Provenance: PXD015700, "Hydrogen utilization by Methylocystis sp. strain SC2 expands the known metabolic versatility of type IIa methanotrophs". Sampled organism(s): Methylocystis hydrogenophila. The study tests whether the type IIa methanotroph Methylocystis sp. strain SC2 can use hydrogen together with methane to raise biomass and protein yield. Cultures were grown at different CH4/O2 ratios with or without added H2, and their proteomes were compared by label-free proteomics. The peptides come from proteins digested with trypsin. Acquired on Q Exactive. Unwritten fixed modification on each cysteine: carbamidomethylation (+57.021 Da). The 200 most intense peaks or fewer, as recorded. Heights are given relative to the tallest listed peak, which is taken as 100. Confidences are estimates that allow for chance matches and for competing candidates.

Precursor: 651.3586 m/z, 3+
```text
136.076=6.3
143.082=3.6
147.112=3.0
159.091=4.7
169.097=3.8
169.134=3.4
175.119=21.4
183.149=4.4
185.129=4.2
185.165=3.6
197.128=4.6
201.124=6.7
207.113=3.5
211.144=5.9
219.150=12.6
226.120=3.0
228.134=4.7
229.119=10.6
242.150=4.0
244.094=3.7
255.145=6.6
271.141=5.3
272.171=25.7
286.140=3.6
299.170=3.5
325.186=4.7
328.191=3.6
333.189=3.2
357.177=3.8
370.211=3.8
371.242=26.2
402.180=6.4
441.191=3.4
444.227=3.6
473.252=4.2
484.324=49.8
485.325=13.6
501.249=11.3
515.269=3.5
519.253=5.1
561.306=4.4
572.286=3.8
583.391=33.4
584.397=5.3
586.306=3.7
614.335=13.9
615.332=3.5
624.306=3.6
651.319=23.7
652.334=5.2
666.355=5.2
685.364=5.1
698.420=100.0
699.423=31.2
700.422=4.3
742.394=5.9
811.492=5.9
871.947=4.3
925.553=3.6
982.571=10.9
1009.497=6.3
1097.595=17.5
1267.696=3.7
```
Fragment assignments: y1 +R at 175.119, y2 +P at 272.171, y3 +V at 371.242, y4 +I at 484.324, y5 +V at 583.391, y6 +D at 698.420, y7 +I at 811.492, y8 +N at 925.553, y9 +G at 982.571, y10 +D at 1097.595, y12 +GL at 1267.696, b2 +AA at 143.082, b3 +V at 242.150, b4 +G at 299.170, b5 +A at 370.211, b6 +M at 501.249, b7 +L at 614.335, b8 +A at 685.364, b9 +G at 742.394, y2-NH3 at 255.145, b12-H2O at 1009.497, a6 at 473.252, internal-VP-CO at 169.134, internal-LA at 185.129, internal-VP at 197.128, internal-LD-CO at 201.124, internal-NI at 228.134, internal-LD at 229.119, internal-GLD at 286.140, internal-AGLD at 357.177, y4 isotope at 485.325, y5 isotope at 584.397, y6 isotope at 699.423, y6 2nd isotope at 700.422
ID: AAVGAMLAGLDGNIDVIVPR, probability 99%
Modifications: none
Elemental formula: C85H146N24O26S
Calculated mass: 1951.0561 Da
Error: -1.1 ppm
Share of listed intensity explained: 75%
Neutral mass: 1951.054 Da
Stretches of unproven order: none